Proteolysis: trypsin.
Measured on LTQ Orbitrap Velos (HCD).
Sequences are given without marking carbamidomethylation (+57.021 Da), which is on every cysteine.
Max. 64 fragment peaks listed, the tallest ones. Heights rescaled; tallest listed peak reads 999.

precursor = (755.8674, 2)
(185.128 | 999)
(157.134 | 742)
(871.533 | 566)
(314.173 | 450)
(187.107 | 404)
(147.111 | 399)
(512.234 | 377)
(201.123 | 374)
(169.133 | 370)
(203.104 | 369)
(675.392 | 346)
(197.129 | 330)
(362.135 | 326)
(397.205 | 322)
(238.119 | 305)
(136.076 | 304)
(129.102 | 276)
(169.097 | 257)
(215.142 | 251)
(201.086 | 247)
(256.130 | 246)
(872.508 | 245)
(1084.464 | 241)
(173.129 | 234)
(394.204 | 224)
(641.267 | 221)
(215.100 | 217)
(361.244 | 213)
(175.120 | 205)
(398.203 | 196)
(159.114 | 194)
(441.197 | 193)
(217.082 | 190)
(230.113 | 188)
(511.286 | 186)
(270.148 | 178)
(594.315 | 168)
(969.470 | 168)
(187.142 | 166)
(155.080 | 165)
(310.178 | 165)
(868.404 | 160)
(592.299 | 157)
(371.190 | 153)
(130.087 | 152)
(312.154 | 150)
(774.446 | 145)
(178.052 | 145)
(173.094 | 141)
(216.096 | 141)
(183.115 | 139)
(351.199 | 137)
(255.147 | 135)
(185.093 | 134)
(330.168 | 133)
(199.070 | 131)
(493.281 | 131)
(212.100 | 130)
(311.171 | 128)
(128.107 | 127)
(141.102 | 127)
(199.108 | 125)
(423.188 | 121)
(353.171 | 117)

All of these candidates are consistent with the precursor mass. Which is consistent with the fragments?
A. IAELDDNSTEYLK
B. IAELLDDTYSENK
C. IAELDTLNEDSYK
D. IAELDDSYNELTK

Answer: C
The matched b and y ions number 5 for A, 4 for B, 10 for C and 6 for D.

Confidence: 0.99
Ion assignments:
| m/z | ion |
|---|---|
| 147.111 | y(1) |
| 310.178 | y(2) |
| 397.205 | y(3) |
| 512.234 | y(4) |
| 641.267 | y(5) |
| 868.404 | y(7) |
| 969.470 | y(8) |
| 1084.464 | y(9) |
| 185.128 | b(2) |
| 314.173 | b(3) |
| 129.102 | y(1)-H2O |
| 130.087 | y(1)-NH3 |
| 157.134 | a(2) |
| 136.076 | Y immonium |